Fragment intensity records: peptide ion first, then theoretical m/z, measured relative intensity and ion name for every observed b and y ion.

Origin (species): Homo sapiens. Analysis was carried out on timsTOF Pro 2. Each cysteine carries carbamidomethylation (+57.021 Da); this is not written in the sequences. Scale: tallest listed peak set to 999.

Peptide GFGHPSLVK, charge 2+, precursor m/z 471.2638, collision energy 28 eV
246.181 199 y2
359.265 347 y3
399.178 312 b4
446.297 228 y4
496.230 141 b5
543.350 999 y5
583.262 305 b6
680.409 132 y6
696.346 321 b7
737.430 607 y7
795.415 337 b8
884.499 32 y8

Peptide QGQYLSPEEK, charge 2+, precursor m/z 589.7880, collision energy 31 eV
276.155 388 y2
314.146 259 b3
405.198 317 y3
477.209 176 b4
502.251 582 y4
589.283 999 y5
590.293 817 b5
677.325 241 b6
702.367 840 y6
865.430 276 y7
993.489 65 y8
1050.510 658 y9

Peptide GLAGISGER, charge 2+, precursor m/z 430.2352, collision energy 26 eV
242.150 379 b3
299.171 416 b4
304.162 234 y2
361.183 115 y3
412.255 64 b5
448.215 881 y4
561.299 414 y5
618.321 722 y6
685.352 86 b8
689.358 999 y7

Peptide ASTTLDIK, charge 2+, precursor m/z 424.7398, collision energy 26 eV
260.124 125 b3
260.197 552 y2
361.172 144 b4
375.224 364 y3
488.308 293 y4
589.283 62 b6
589.356 754 y5
690.403 999 y6
702.367 135 b7
777.435 333 y7

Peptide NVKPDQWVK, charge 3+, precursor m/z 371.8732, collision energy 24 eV
246.181 519 y2
386.703 565 y6²⁺
432.261 999 y3
450.751 929 y7²⁺
560.319 372 y4
675.346 457 y5
682.352 310 b6
772.399 875 y6
900.494 364 y7

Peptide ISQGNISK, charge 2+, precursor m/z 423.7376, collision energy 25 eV
461.272 95 y4
500.246 200 b5
518.293 206 y5
613.330 106 b6
646.352 238 y6
700.362 83 b7
733.384 999 y7

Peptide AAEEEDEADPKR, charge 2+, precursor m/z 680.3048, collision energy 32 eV
400.267 999 y3
401.167 252 b4
515.294 707 y4
530.209 398 b5
586.331 422 y5
645.236 747 b6
715.373 333 y6
774.279 366 b7
830.400 528 y7
845.316 276 b8
959.443 463 y8
960.343 333 b9
1088.485 520 y9
1185.491 171 b11
1217.528 89 y10

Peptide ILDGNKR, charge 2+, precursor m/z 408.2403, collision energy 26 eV
303.214 17 y2
417.257 91 y3
474.278 252 y4
513.267 57 b5
589.305 999 y5
641.362 55 b6
702.389 645 y6

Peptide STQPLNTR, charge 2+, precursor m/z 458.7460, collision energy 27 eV
276.167 999 y2
317.146 411 b3
390.210 98 y3
503.294 637 y4
527.282 783 b5
600.346 500 y5
641.325 813 b6
728.405 862 y6

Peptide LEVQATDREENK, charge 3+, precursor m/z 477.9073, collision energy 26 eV
243.134 276 b2
261.156 48 y2
481.731 714 y8²⁺
545.760 328 y9²⁺
595.294 438 y10²⁺
643.305 62 b11²⁺
659.815 999 y11²⁺
675.342 243 y5
790.369 195 y6
891.417 205 y7
962.454 252 y8

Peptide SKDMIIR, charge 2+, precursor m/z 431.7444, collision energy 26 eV
216.134 86 b2
288.203 99 y2
331.161 54 b3
401.287 105 y3
462.202 87 b4
532.328 246 y4
575.286 95 b5
647.354 999 y5
775.449 65 y6

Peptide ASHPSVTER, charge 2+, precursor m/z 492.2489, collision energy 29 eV
296.135 150 b3
304.162 29 y2
393.188 41 b4
405.209 39 y3
480.220 30 b5
504.278 41 y4
579.289 20 b6
591.310 139 y5
680.336 18 b7
688.362 999 y6
809.379 18 b8
825.421 51 y7
912.453 25 y8